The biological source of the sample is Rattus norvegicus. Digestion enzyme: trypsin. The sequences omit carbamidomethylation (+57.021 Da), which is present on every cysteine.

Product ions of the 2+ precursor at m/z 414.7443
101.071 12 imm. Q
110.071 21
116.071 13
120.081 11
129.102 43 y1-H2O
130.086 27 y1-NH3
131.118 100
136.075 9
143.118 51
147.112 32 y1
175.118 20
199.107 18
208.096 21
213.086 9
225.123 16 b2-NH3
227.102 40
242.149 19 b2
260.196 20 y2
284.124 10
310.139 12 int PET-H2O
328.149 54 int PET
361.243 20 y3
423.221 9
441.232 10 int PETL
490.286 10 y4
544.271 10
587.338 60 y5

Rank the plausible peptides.
LQPETLK [0.99]